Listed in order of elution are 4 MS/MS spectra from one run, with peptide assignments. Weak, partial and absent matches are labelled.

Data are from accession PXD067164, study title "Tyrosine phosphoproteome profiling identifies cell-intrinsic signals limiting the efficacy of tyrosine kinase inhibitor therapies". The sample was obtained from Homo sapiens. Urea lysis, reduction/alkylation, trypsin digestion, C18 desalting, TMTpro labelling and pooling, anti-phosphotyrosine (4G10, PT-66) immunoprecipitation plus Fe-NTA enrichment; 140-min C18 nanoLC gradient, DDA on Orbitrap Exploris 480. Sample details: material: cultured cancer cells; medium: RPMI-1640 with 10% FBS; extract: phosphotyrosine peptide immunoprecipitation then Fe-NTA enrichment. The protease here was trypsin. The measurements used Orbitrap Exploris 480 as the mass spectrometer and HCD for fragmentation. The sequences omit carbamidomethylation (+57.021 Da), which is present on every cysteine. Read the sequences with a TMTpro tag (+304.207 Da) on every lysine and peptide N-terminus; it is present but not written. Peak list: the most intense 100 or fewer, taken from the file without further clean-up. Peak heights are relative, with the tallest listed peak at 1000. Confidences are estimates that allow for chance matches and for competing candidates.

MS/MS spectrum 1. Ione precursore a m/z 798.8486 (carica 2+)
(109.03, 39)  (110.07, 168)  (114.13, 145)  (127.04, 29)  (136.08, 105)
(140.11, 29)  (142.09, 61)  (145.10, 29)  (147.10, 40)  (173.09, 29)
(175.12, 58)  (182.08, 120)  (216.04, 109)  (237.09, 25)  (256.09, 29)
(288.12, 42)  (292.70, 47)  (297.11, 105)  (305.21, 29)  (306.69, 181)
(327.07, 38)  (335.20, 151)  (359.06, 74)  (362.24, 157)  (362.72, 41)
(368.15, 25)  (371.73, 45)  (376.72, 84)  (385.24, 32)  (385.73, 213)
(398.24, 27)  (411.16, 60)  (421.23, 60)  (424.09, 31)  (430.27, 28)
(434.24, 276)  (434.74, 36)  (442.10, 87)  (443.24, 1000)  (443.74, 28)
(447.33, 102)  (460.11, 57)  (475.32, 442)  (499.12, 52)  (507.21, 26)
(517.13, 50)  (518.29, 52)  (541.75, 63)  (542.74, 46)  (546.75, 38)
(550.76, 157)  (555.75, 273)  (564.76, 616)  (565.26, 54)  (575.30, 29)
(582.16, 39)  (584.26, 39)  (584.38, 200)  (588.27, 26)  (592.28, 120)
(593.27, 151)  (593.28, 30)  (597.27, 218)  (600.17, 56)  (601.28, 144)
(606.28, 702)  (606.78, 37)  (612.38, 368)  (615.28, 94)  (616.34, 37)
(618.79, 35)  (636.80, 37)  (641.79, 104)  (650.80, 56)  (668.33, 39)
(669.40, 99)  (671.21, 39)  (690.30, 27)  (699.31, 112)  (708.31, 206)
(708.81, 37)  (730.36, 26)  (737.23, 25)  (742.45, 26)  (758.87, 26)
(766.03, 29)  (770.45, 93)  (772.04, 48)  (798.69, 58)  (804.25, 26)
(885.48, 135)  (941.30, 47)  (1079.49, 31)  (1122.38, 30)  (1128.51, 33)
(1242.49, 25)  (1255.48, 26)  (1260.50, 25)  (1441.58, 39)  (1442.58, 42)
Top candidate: GLHGTDY[Phospho]TADY, probability 0.99
Matched peaks:
443.24: b6^2+
606.28: b8-H2O^2+
564.76: b7^2+
475.32: b2
612.38: b3
434.24: b6-H2O^2+
555.75: b7-H2O^2+
385.73: b5^2+
708.31: b10^2+
584.38: a3
110.07: Imm-H
362.24: b1
885.48: b6
182.08: y1
699.31: b10-H2O^2+
216.04: Imm-Y(ph)
136.08: Imm-Y
297.11: y2
641.79: b9-H2O^2+
447.33: a2
669.40: b4
615.28: b8^2+
770.45: b5
442.10: internal-TDY[Phospho]-H2O
376.72: b5-H2O^2+
359.06: internal-DY[Phospho]
411.16: internal-HGTD
460.11: internal-TDY[Phospho]
650.80: b9^2+
565.26: b7^2+ isotope
517.13: internal-GTDY[Phospho]
288.12: internal-TAD
606.78: b8-H2O^2+ isotope
708.81: b10^2+ isotope
434.74: b6-H2O^2+ isotope
1128.51: b7
1122.38: y9
145.10: internal-TA-CO
305.21: tag ion
173.09: internal-TA
443.74: b6^2+ isotope
742.45: a5
368.15: y3

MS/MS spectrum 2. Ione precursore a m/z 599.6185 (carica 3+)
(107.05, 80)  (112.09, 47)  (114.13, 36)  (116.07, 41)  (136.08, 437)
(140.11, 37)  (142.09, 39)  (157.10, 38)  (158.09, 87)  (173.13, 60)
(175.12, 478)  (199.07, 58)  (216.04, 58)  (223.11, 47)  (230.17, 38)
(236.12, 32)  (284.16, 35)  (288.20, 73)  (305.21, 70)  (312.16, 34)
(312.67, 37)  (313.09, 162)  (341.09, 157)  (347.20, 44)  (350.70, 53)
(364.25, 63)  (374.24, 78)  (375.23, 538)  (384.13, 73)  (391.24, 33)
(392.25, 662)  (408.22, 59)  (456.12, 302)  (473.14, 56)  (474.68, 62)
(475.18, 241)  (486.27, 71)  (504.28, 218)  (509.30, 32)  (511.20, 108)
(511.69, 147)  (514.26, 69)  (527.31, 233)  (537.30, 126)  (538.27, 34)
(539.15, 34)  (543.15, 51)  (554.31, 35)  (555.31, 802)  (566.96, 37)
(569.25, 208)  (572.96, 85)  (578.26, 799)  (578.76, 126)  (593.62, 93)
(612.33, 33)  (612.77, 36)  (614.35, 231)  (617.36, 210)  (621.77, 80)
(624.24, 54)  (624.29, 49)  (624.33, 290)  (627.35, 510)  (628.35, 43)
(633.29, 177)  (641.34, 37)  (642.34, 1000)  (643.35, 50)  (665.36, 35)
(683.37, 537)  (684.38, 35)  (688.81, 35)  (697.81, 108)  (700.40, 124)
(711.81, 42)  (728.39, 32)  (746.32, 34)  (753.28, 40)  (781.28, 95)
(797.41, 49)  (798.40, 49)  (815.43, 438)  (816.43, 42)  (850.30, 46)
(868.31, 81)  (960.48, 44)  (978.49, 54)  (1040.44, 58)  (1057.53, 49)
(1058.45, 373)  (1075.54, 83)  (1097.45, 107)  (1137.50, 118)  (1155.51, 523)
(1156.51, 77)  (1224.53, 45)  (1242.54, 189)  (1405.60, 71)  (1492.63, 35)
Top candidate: SHSRSSERS[Phospho]SHR, probability 0.45 or SHSRSSERSS[Phospho]HR, probability 0.10
These differ only in where the modification sits.
Matched peaks under the best match:
392.25: b1
175.12: y1
624.33: y5-H3PO4
593.62: precursor-H2O^3+
158.09: y1-NH3
1075.54: b7
1405.60: y11
305.21: tag ion
364.25: a1
1057.53: b7-H2O
112.09: Imm-R-NH3
312.67: y5-H3PO4^2+
566.96: precursor-H3PO4^3+
538.27: b7^2+

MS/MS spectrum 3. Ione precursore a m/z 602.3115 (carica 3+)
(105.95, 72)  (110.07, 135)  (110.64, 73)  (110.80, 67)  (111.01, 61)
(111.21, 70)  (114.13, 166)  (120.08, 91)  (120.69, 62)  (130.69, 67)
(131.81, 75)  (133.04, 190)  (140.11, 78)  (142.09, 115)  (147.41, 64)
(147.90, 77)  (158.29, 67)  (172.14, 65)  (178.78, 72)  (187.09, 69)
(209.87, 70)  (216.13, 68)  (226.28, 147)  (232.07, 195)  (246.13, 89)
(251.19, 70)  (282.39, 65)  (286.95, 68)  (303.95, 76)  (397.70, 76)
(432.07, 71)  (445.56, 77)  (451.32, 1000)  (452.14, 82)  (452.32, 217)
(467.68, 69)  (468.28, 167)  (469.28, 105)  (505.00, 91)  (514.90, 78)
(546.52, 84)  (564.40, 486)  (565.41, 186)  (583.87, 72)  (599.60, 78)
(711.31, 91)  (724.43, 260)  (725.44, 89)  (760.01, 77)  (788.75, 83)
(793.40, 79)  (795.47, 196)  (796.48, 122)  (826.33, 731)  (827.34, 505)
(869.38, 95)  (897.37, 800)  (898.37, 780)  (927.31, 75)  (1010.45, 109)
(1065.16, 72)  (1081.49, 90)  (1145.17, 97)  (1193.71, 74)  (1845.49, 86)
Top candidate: YY[Phospho]DAIACLK, probability 0.98
Matched peaks:
451.32: y1
897.37: b4
898.37: b4 isotope
826.33: b3
827.34: b3 isotope
564.40: y2
724.43: y3
452.32: y1 isotope
795.47: y4
232.07: internal-AC
133.04: Imm-C(cam)
565.41: y2 isotope
468.28: b1
796.48: y4 isotope
1010.45: b5
469.28: b1 isotope
869.38: a4
711.31: b2
1081.49: b6
725.44: y3 isotope

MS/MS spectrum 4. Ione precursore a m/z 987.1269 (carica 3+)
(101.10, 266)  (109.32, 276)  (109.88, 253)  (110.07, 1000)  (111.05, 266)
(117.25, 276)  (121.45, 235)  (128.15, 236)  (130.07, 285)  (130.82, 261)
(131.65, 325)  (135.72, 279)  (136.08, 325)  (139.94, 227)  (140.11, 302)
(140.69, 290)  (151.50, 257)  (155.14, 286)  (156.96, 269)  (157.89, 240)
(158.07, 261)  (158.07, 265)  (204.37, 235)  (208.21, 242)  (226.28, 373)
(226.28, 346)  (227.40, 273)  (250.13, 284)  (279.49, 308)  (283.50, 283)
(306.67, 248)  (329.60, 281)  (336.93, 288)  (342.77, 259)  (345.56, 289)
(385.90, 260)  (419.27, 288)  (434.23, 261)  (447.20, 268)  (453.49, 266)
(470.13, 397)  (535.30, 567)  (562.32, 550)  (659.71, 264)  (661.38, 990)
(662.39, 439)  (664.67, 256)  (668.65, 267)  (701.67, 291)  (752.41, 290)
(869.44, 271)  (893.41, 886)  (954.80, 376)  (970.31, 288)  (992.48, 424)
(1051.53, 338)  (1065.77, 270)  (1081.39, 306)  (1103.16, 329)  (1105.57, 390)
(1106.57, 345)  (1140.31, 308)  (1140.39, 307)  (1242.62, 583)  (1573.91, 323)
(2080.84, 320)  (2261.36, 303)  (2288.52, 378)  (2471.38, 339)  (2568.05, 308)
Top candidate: TSS[Phospho]VPEY[Phospho]VYNLHLVENDFVGGR, probability 0.35 or TS[Phospho]SVPEY[Phospho]VYNLHLVENDFVGGR, probability 0.15 or TSSVPEY[Phospho]VY[Phospho]NLHLVENDFVGGR, probability 0.15 or T[Phospho]SSVPEY[Phospho]VYNLHLVENDFVGGR, probability 0.10
These differ only in where the modification sits.
Matched peaks under the best match:
110.07: Imm-H
661.38: b4-H3PO4
893.41: y8
1242.62: y11
535.30: y5
562.32: b3-H3PO4
662.39: b4-H3PO4 isotope
992.48: y9
470.13: internal-PEY[Phospho]
1105.57: y10
1106.57: y10 isotope
136.08: Imm-Y